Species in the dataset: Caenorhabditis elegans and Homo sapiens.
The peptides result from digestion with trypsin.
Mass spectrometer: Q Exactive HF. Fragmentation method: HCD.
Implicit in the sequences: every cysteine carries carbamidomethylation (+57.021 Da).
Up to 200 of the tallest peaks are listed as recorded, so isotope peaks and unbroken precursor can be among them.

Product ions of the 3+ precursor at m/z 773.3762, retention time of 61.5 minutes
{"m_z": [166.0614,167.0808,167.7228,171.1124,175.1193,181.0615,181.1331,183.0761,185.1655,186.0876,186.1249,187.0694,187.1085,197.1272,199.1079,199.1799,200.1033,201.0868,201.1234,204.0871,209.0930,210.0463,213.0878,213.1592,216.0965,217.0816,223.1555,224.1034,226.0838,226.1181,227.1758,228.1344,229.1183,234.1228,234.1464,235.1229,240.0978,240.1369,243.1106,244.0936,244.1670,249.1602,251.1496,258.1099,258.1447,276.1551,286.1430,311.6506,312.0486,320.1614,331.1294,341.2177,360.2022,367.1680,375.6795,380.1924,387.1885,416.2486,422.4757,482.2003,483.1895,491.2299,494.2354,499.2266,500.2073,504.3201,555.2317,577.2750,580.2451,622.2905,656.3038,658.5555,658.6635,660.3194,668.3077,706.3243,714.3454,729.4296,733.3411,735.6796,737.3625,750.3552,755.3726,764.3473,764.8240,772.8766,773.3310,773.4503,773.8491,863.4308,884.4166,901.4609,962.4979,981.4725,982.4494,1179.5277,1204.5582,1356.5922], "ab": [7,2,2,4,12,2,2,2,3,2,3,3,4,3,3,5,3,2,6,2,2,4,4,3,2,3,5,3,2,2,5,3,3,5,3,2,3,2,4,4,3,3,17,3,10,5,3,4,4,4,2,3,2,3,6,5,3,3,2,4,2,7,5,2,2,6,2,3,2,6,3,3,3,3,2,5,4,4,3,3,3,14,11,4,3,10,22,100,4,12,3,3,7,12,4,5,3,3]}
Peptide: LHENQQIVIDM[Oxidation]PEHNVEEK (99%)
Theoretical neutral mass: 2317.1009 Da
Mass error: +2.5 ppm
Share of listed intensity explained: 30%
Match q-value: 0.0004
Protein's organism: Caenorhabditis elegans
Assignments:
- 251.1496: b2
- 750.3552: b6
- 981.4725: y8
- 863.4308: b7
- 755.3726: y6
- 258.1447: y2-H2O
- 962.4979: b8
- 491.2299: y8 2+
- 622.2905: b5
- 375.6795: b6 2+
- 380.1924: b3
- 276.1551: y2
- 1179.5277: y10-CH4SO
- 223.1555: a2
- 494.2354: b4
- 311.6506: b5 2+
- 341.2177: internal-QIV
- 660.3194: b11-H2O 2+
- 387.1885: y3-H2O
- 737.3625: y6-H2O
- 884.4166: y7
- 1356.5922: y11
- 735.6796: y18 3+
- 367.1680: b6-NH3 2+
- 577.2750: internal-PEHNV
- 500.2073: internal-ENQQ